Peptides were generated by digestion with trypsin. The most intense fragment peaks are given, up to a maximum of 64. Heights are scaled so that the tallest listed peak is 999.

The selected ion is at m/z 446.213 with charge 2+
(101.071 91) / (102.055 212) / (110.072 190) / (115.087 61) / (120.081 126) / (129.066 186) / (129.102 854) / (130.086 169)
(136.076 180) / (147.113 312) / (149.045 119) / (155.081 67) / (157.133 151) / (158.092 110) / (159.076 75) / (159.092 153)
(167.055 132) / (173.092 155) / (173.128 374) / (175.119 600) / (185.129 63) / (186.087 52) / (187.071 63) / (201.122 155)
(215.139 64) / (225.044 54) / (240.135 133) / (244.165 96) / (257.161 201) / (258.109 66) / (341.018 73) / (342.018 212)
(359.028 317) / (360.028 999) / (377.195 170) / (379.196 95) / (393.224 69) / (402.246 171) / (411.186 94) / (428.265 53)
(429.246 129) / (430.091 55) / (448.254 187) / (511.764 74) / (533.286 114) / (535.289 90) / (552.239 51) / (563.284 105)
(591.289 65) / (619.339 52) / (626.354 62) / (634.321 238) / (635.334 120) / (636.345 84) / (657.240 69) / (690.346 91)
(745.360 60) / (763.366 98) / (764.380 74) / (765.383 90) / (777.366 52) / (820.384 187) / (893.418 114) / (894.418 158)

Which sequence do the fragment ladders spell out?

The uncharged mass of the precursor at m/z 446.213 (2+) is 890.411 Da.

From a start of water plus a proton (19.018), the y ions read from the C-terminal end:
y1 147.113: +128.095 = K
y? 448.254: +301.141 = residues left unassigned
y? 563.284: +115.030 = D
y? 634.321: +71.037 = A
y? 763.366: +129.045 = E
y? 820.384: +57.018 = G
Intact peptide (MH+) less the final y ion: 71.03 = A

In the b series, reading runs from the N-terminus and begins at a proton (1.007):
b? 129.066: +128.059 = perhaps Q, or A + G (order unknown)
b? 258.109: +129.043 = E

Result: AGEAD<gap 301.141>K, incomplete where a mass is shown.

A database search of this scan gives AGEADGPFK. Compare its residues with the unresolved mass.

The gap of 301.141 is GPF, calculated 301.143.
Peptide mass: 890.413 Da (calculated).

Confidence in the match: 99%
Assignments: 147.113 y1+, 448.254 y4+, 563.284 y5+, 634.321 y6+, 763.366 y7+, 820.384 y8+, 129.066 b2+, 258.109 b3+, 129.102 y1-H2O+, 130.086 y1-NH3+, 745.360 y7-H2O+, 101.071 a2+, 102.055 imm E, 120.081 imm F